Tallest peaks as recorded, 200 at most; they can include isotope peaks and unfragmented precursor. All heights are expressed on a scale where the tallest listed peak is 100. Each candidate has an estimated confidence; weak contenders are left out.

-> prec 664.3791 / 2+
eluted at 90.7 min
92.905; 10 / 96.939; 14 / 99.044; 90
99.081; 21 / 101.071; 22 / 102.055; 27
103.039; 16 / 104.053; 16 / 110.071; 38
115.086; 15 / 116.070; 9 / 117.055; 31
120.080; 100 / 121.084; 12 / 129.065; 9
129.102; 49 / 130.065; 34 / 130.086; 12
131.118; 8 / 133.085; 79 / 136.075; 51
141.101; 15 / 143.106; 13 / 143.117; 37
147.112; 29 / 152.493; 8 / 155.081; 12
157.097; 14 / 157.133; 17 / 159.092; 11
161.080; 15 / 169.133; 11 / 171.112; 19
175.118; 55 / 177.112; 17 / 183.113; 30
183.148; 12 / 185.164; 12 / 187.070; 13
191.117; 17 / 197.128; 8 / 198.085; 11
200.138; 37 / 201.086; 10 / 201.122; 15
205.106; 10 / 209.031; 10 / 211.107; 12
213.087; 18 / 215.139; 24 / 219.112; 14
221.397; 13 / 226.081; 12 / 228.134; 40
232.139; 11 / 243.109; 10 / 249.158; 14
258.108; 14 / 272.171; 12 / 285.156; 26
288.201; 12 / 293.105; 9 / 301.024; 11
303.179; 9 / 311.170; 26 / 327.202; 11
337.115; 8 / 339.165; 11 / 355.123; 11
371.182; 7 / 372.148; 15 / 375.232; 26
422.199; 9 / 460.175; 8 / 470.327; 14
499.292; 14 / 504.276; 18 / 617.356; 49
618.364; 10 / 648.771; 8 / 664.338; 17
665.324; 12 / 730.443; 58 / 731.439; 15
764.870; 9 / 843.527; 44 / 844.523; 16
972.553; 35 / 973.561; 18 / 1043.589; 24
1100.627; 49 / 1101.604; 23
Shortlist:
1. LNGAEILLESLR, probability 0.99
Modified residues: none | Formula: C58H102N16O19 | Monoisotopic mass: 1326.7507 Da | Precursor error: -5.3 ppm | Matched intensity: 26% | Bond coverage: 9 of 11 | Taxon: Nitrospira moscoviensis | Neutral mass: 1326.744 Da | Order taken from the database: L1-N2, A4-E5
Assigned peaks:
  102.055 imm(E)
  175.118 y1
  200.138 a2
  211.107 b2-NH3
  228.134 b2
  243.109 internal-NGA
  258.108 internal-GAE
  285.156 b3
  288.201 y2
  339.165 b4-NH3
  372.148 internal-NGAE
  375.232 y3
  504.276 y4
  617.356 y5
  618.364 y5 isotope
  730.443 y6
  843.527 y7
  1100.627 y10

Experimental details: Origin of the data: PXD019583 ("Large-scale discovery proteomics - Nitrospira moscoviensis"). The sample material stems from Nitrospira moscoviensis. Enzyme used for proteolysis: trypsin. Tandem mass spectra were obtained on Q Exactive.